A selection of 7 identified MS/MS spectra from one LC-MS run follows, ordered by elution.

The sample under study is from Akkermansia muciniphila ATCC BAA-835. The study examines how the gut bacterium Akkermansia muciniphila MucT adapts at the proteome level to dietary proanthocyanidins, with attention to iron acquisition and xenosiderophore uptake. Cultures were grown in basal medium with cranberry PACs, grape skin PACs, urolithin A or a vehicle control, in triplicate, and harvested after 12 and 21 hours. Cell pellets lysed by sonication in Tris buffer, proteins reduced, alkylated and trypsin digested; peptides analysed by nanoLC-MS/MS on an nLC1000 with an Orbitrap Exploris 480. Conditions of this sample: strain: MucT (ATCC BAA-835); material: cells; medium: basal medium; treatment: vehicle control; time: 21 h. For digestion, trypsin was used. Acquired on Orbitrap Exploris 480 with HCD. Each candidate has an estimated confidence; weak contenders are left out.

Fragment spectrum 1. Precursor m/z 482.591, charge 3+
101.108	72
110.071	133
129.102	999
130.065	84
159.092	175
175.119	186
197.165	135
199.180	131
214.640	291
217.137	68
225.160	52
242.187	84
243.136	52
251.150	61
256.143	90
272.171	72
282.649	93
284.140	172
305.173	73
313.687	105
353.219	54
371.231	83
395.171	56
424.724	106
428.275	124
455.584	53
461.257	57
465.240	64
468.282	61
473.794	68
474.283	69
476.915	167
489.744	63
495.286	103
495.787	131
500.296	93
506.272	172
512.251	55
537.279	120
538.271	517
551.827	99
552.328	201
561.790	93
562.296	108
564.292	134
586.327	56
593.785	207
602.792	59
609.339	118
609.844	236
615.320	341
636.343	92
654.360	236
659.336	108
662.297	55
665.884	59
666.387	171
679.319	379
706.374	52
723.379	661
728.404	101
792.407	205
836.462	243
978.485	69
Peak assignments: 101.108 -> a1, 129.102 -> y1-H2O, 159.092 -> imm. W, 225.160 -> b2-NH3, 242.187 -> b2, 282.649 -> y4²⁺, 353.219 -> b3-H2O, 371.231 -> b3, 461.257 -> parent-CH4SO³⁺, 468.282 -> b4, 476.915 -> parent-NH3³⁺, 489.744 -> y7²⁺, 500.296 -> y4-CH4SO, 506.272 -> y8-CH4SO²⁺, 512.251 -> internal-PWID, 538.271 -> y8²⁺, 564.292 -> y4, 593.785 -> y9-H2O²⁺, 602.792 -> y9²⁺, 615.320 -> y5-CH4SO, 636.343 -> b5-H2O, 654.360 -> b5, 659.336 -> y10²⁺, 662.297 -> y5-NH3, 679.319 -> y5, 723.379 -> parent²⁺, 728.404 -> y6-CH4SO, 792.407 -> y6, 978.485 -> y7
Best hit: KLEPWIDNM[+15.9949]RK, 99%

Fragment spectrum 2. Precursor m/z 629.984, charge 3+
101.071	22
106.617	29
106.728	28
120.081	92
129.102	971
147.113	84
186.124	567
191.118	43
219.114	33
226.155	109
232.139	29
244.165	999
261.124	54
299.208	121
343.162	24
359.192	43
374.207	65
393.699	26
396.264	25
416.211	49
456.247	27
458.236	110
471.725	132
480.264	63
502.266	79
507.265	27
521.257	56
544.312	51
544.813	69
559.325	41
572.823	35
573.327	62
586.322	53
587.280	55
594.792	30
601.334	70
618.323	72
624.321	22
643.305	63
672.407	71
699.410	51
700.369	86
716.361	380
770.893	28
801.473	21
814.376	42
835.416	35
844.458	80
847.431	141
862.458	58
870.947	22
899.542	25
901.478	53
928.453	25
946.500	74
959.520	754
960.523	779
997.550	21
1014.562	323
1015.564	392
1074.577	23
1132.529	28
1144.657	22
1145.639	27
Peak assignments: 101.071 -> imm. Q, 120.081 -> imm. F, 191.118 -> a2, 219.114 -> b2, 232.139 -> y2, 458.236 -> y4, 471.725 -> b8²⁺, 521.257 -> b9²⁺, 587.280 -> y5, 594.792 -> b10²⁺, 700.369 -> y6, 770.893 -> y13²⁺, 814.376 -> b7, 835.416 -> y14²⁺, 847.431 -> y7, 870.947 -> y15²⁺, 946.500 -> y8, 1074.577 -> y9
Best hit: FAEKNSHQVFLEPEGR, 90%
Apparently also in the isolation window: IGKPYIQVDPK [z=2] - 147.113 -> y1, 244.165 -> y2, 299.208 -> b3, 359.192 -> y3, 396.264 -> b4, 559.325 -> b5, 586.322 -> y5, 672.407 -> b6, 959.520 -> y8, 1014.562 -> b9

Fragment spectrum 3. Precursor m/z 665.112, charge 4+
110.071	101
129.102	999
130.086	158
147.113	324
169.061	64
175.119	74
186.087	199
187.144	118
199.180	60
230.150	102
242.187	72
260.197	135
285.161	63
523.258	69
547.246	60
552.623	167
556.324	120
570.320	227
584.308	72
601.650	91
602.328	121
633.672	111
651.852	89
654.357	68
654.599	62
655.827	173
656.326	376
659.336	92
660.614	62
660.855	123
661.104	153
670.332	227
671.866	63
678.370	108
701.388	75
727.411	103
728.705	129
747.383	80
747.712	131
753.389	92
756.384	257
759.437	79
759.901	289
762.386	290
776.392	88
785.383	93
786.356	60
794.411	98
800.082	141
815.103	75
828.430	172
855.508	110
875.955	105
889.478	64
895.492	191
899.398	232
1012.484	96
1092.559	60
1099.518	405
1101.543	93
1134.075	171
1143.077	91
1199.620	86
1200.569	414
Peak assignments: 110.071 -> imm. H, 129.102 -> y1-H2O, 130.086 -> y1-NH3, 147.113 -> y1, 187.144 -> y3²⁺, 242.187 -> y2-H2O, 260.197 -> y2, 552.623 -> y15³⁺, 570.320 -> b9²⁺, 601.650 -> y16³⁺, 633.672 -> b15³⁺, 651.852 -> b10²⁺, 660.614 -> parent-H2O⁴⁺, 660.855 -> parent-NH3⁴⁺, 661.104 -> parent-NH3⁴⁺ 13C, 678.370 -> y13²⁺, 701.388 -> b11²⁺, 727.411 -> b6, 728.705 -> b19³⁺, 759.437 -> y8, 759.901 -> y14²⁺, 762.386 -> b20³⁺, 800.082 -> b21³⁺, 815.103 -> y21³⁺, 828.430 -> y15²⁺, 855.508 -> b7, 1092.559 -> b19²⁺, 1134.075 -> b20-H2O²⁺, 1143.077 -> b20²⁺, 1199.620 -> b21²⁺
Best hit: TINRLEKFHYVPREDGGNGTLLK, 99%
Apparently also in the isolation window: KTSLNDFANYR [z=2] - 175.119 -> y1, 230.150 -> b2, 659.336 -> b6, 670.332 -> y5, 899.398 -> y7, 1012.484 -> y8, 1099.518 -> y9, 1200.569 -> y10

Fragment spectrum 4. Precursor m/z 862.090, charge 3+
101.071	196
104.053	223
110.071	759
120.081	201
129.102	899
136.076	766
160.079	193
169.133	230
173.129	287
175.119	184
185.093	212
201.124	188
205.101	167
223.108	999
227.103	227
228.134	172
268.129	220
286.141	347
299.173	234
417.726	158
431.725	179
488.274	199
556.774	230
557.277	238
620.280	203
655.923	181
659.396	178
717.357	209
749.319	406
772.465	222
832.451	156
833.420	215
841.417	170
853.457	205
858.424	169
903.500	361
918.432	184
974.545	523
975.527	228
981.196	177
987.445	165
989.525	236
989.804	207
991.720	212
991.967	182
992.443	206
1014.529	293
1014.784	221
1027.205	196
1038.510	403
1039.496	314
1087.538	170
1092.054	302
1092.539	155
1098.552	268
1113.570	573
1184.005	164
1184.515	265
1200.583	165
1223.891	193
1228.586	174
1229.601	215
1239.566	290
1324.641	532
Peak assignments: 101.071 -> imm. Q, 104.053 -> imm. M, 120.081 -> imm. F, 129.102 -> y1-H2O, 136.076 -> imm. Y, 185.093 -> b2, 659.396 -> y6, 717.357 -> y13²⁺, 749.319 -> b13²⁺, 772.465 -> y7, 903.500 -> y8, 974.545 -> y9, 1098.552 -> y19²⁺, 1200.583 -> y21²⁺
Best hit: SPGFYLSRQDCNELAMLTRPGTK, 90%

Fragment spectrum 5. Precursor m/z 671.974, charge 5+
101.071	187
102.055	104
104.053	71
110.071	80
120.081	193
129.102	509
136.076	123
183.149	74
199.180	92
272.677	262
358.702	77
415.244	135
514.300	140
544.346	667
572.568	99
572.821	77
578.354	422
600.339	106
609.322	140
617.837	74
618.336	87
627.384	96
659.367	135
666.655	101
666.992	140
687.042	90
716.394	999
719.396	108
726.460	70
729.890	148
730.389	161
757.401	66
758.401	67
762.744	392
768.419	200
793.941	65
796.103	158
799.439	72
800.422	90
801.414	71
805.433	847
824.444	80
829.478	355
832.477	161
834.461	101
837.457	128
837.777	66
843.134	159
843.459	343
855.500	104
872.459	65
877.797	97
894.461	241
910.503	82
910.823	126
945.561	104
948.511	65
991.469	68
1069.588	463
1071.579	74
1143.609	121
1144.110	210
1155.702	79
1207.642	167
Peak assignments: 101.071 -> imm. Q, 102.055 -> imm. E, 120.081 -> imm. F, 129.102 -> y1-H2O, 136.076 -> imm. Y, 272.677 -> y5²⁺, 358.702 -> y7²⁺, 415.244 -> y8²⁺, 514.300 -> b5, 544.346 -> y5, 600.339 -> y11²⁺, 627.384 -> b6, 659.367 -> y6, 716.394 -> y7, 726.460 -> b7, 762.744 -> b20³⁺, 793.941 -> b14-H2O²⁺, 805.433 -> b21³⁺, 829.478 -> y8, 834.461 -> y22³⁺, 843.134 -> b22³⁺, 855.500 -> b8, 872.459 -> b15-NH3²⁺, 910.503 -> y24³⁺, 1069.588 -> b10, 1143.609 -> b20²⁺, 1144.110 -> y20²⁺, 1207.642 -> b21²⁺
Best hit: KTGNILVEVDPKYFRPAEVEQLLGDPTKAK, 90%
Apparently also in the isolation window: STPLLLEVSGLSK [z=2] - 719.396 -> y7, 832.477 -> y8, 945.561 -> y9, 1155.702 -> y11

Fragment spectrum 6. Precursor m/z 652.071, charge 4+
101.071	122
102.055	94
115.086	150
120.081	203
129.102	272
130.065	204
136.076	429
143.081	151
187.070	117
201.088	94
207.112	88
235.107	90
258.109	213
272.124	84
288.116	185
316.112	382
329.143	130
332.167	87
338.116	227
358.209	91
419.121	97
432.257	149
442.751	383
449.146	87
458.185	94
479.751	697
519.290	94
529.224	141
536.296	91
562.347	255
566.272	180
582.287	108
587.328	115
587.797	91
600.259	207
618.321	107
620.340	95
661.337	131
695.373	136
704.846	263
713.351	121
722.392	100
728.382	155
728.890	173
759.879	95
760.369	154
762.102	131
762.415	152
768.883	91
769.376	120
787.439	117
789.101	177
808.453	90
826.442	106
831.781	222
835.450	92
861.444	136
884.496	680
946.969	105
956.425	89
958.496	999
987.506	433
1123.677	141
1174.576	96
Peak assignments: 101.071 -> imm. Q, 102.055 -> imm. E, 115.086 -> a2, 120.081 -> imm. F, 129.102 -> y1-H2O, 143.081 -> b2, 258.109 -> b3, 272.124 -> internal-AAE, 316.112 -> internal-ADE, 329.143 -> b4, 338.116 -> internal-SFC, 432.257 -> y3, 479.751 -> y9²⁺, 529.224 -> b6, 536.296 -> y10²⁺, 587.797 -> y11²⁺, 600.259 -> b7, 618.321 -> y5, 661.337 -> y12²⁺, 704.846 -> y13²⁺, 713.351 -> b8, 759.879 -> y14-H2O²⁺, 760.369 -> y14-NH3²⁺, 768.883 -> y14²⁺, 861.444 -> y8, 946.969 -> y18²⁺, 956.425 -> b11, 958.496 -> y9, 1174.576 -> y11
Best hit: AADAAEAIGEGLQSFCIPGSVADERK, 99%

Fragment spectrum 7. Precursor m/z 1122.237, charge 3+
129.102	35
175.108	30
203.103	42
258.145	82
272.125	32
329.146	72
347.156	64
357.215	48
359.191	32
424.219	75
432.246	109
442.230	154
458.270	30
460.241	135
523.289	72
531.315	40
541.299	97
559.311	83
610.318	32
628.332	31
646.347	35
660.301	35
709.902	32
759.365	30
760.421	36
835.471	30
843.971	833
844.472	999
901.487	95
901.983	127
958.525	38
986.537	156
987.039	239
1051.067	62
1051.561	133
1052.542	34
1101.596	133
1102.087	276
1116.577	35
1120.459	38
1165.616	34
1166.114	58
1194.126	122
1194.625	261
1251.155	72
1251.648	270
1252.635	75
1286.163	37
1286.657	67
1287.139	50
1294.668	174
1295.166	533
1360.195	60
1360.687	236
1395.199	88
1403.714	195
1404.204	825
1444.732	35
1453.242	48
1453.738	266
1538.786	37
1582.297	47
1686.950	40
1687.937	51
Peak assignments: 175.108 -> a2, 203.103 -> b2, 258.145 -> internal-SGL, 272.125 -> b3-H2O, 329.146 -> b4-H2O, 347.156 -> b4, 357.215 -> internal-SGLV, 359.191 -> y6-H2O²⁺, 432.246 -> a5, 442.230 -> b5-H2O, 460.241 -> b5, 531.315 -> a6, 541.299 -> b6-H2O, 559.311 -> b6, 628.332 -> b7-H2O, 646.347 -> b7, 759.365 -> b8-H2O, 835.471 -> y16-NH3²⁺, 843.971 -> y16²⁺, 844.472 -> y16²⁺ 13C, 901.487 -> y17²⁺, 901.983 -> y17²⁺ 13C, 986.537 -> y19²⁺, 987.039 -> y19²⁺ 13C, 1051.067 -> y20²⁺, 1051.561 -> y20²⁺ 13C, 1101.596 -> y21²⁺, 1116.577 -> parent-NH3³⁺, 1165.616 -> y22²⁺, 1166.114 -> y22²⁺ 13C, 1194.126 -> y23²⁺, 1194.625 -> y23²⁺ 13C, 1251.155 -> y24²⁺, 1286.163 -> y25-NH3²⁺, 1286.657 -> y25-NH3²⁺ 13C, 1294.668 -> y25²⁺, 1360.195 -> y26²⁺, 1395.199 -> y27-NH3²⁺, 1403.714 -> y27²⁺, 1444.732 -> y28-NH3²⁺, 1453.242 -> y28²⁺, 1686.950 -> y16
Best hit: TTSGLVSMSNGQTEGLDPATANLATVIRTAMTR, 90%